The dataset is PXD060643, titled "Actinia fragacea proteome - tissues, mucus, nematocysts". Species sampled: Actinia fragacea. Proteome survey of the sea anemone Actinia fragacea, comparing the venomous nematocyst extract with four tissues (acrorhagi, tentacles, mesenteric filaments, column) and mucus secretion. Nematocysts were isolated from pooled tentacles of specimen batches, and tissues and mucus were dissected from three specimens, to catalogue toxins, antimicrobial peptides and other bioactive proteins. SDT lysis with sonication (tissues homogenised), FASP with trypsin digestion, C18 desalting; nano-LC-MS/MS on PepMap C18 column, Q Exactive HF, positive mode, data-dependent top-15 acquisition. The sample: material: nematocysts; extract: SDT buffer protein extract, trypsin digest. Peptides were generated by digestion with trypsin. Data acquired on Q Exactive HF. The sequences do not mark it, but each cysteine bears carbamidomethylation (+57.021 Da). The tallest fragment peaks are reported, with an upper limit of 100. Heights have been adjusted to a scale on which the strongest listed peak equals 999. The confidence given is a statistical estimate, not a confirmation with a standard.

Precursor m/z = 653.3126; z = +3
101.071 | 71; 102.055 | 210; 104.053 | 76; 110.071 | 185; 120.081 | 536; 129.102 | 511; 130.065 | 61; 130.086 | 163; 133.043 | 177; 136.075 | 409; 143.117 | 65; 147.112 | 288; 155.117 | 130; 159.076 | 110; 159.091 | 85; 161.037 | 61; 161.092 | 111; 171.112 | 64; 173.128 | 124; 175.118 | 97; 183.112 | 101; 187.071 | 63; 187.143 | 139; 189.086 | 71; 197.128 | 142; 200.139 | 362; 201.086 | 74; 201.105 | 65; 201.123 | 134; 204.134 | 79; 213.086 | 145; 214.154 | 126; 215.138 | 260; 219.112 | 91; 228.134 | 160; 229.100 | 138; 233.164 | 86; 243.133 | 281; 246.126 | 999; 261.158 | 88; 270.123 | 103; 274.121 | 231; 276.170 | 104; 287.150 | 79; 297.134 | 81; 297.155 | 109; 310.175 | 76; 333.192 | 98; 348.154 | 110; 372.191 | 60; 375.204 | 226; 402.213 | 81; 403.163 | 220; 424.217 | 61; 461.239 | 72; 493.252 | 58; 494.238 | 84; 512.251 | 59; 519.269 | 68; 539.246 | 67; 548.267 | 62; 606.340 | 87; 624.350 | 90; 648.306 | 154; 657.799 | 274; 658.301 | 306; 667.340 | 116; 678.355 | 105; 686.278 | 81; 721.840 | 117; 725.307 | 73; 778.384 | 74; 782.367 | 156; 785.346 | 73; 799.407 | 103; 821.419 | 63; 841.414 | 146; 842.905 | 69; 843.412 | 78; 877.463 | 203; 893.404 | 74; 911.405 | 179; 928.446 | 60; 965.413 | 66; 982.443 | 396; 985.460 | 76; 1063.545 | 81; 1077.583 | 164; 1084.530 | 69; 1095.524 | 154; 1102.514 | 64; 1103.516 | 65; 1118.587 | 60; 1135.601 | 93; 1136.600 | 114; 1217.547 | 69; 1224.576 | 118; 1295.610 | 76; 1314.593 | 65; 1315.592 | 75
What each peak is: {"imm E": 102.055, "imm F": 120.081, "y1-H2O": 129.102, "y1-NH3": 130.086, "a1": 133.043, "imm Y": 136.075, "y1": 147.112, "a2": 246.126, "y4^2+": 270.123, "b2": 274.121, "y2": 310.175, "FAE internal": 348.154, "b3": 403.163, "y3": 424.217, "ELFA internal": 461.239, "y4": 539.246, "y9^2+": 548.267, "y11^2+": 648.306, "y5": 667.340, "y12^2+": 721.840, "y13^2+": 778.384, "y6": 782.367, "y14^2+": 842.905, "y14^2+ isotope": 843.412, "y7-H2O": 893.404, "y7": 911.405, "y8-NH3": 965.413, "y8": 982.443, "y9": 1095.524, "y10": 1224.576, "y11": 1295.610}
Rank 1: CLELFAEIAEDKDNYK
Conf.: 99%
Mods: only the fixed ones; Chemical formula: C86H132N20O30S; Precursor error: +1.1 ppm; Share of listed intensity explained: 45%; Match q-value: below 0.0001